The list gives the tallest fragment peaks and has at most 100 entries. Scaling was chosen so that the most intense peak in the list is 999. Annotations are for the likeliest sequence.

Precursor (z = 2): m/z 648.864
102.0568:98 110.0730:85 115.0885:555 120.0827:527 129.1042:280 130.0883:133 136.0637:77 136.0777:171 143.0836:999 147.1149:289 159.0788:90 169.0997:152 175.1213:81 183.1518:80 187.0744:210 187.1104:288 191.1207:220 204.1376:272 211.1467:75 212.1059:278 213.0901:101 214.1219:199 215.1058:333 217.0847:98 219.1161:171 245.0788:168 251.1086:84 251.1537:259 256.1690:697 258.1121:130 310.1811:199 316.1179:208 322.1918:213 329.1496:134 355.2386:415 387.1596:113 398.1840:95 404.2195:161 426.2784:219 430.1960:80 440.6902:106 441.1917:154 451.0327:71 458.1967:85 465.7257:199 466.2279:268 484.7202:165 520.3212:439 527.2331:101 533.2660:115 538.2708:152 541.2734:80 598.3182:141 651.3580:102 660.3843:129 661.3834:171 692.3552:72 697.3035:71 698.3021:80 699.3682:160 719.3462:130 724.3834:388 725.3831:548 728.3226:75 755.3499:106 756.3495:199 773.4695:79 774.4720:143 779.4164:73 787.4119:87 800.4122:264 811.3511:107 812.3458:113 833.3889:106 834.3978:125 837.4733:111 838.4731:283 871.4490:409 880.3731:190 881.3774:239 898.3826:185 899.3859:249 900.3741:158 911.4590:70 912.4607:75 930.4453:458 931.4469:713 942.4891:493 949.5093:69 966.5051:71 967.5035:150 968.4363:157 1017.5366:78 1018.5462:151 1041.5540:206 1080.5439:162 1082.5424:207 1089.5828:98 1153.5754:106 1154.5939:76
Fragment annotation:
110.0730	immonium H
115.0885	a1+
143.0836	b1+
175.1213	y1+
256.1690	b2+
355.2386	b3+
426.2784	b4+
598.3182	y6+
699.3682	y7+
800.4122	y8+
871.4490	y9+
942.4891	y10+
1041.5540	y11+
Putative peptide: [Carbamyl]-VIVAATTGGHTAR
Match confidence: strong
Next best: none in contention
Matched intensity: 24%; Bond coverage: 8 of 12; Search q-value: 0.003; Measured neutral mass: 1295.713 Da

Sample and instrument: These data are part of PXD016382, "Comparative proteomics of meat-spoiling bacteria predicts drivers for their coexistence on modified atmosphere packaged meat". Cells lysed in 8 M urea by bead beating, reduced (DTT), alkylated (chloroacetamide), trypsin digested, desalted; nanoLC C18 50 min gradient on Q Exactive HF-X, DDA, HCD, positive mode, label-free quantification. Experimental condition: material: bacterial cells; medium: meat simulation medium; time: exponential growth phase. Protein cleavage by trypsin. The measurements used Q Exactive HF-X as the mass spectrometer and HCD for fragmentation.